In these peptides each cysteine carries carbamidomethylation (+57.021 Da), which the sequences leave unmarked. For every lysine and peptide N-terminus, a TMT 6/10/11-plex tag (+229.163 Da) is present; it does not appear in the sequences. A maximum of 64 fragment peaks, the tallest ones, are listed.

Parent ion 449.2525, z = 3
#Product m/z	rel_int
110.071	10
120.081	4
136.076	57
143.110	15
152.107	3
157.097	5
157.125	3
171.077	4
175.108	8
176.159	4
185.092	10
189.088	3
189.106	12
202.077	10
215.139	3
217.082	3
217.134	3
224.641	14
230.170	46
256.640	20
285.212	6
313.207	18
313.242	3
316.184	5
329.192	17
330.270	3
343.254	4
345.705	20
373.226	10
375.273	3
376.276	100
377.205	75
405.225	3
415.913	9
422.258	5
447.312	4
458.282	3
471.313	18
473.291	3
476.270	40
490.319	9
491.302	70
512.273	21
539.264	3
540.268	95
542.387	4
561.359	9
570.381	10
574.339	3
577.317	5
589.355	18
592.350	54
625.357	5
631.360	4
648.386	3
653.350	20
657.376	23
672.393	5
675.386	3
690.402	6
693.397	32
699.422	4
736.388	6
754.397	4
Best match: M[+15.9949]YLTTDK
Confidence: near certain
Formula: C54[13C]8H102N10[15N]2O18S
Monoisotopic mass: 1344.7365 Da
Bond coverage: 6 of 6
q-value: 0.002
From protein: Small ribosomal subunit protein uS15 (rpsO, A0A4U8VU23)
Fragment annotation:
y1	376.276
b2	540.268
b1	377.205
y2	491.302
Y immonium	136.076
y3	592.350
cleaved tag	230.170
y6-H2O 2+	476.270
y4	693.397
a2	512.273
b3	653.350
b3-CH4SO	589.355
b4-H2O	736.388
b4-CH4SO	690.402
LTT internal	316.184
a3	625.357
b4	754.397
y4-H2O	675.386
y3-H2O	574.339
TD internal	217.082
LT internal	215.139
TD-CO internal	189.088
y2-H2O	473.291

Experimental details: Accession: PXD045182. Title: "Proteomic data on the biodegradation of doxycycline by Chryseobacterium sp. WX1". The material is from Chryseobacterium sp. P567. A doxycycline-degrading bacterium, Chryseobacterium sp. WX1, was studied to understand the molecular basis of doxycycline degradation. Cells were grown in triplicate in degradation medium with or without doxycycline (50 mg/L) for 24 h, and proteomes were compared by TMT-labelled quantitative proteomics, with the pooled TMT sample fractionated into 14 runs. Peptides were produced with trypsin as the protease. Mass spectrometer Orbitrap Exploris 480, fragmentation HCD.